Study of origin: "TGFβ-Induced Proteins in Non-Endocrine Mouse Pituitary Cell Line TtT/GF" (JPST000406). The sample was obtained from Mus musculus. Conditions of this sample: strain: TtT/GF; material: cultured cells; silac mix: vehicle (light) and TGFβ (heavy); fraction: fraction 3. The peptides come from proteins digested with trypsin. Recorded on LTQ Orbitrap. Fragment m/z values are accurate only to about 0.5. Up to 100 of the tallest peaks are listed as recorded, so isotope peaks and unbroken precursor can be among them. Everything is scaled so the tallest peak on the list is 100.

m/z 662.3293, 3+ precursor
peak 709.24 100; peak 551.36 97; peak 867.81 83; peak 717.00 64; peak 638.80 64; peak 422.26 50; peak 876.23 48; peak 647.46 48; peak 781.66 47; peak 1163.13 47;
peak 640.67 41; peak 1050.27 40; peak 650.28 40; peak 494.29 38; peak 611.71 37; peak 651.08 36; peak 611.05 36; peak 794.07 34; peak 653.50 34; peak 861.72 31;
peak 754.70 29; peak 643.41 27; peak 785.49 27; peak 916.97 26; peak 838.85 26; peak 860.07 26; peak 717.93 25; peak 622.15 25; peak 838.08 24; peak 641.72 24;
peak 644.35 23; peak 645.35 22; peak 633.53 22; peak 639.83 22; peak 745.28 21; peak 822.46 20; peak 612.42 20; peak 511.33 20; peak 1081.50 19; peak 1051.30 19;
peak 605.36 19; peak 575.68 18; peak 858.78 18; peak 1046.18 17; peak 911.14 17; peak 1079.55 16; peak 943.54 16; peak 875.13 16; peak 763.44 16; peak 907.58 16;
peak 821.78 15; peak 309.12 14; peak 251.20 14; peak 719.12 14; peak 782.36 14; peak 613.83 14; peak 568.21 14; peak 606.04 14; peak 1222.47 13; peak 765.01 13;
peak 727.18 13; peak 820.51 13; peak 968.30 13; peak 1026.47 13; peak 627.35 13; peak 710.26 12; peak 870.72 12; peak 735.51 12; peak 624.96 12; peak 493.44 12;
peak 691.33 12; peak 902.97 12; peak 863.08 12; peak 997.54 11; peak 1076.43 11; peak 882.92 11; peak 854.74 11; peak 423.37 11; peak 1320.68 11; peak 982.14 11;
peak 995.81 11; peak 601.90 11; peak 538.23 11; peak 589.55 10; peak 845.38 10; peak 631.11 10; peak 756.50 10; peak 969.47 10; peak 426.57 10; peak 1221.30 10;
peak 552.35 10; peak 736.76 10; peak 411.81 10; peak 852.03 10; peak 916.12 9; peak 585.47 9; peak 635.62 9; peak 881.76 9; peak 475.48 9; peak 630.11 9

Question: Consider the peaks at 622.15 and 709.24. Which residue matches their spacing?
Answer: The residue mass of serine (S) is 87.03, which matches the gap of 87.09.

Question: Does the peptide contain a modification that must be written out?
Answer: Yes - a heavy SILAC label on K17.

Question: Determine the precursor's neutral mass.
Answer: 1983.966 Da = 3 × (m/z − 1.00728).

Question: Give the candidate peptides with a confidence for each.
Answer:
1. SYFSSFTDDIISQPMLK[+6.0201] (0.99)

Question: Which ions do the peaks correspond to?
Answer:
709.24: y6
867.81: y15^2
638.80: b11^2
1050.27: b9 or y9
494.29: y4
916.97: b16^2
622.15: y5
822.46: y7
710.26: y6 M+1
411.81: y7^2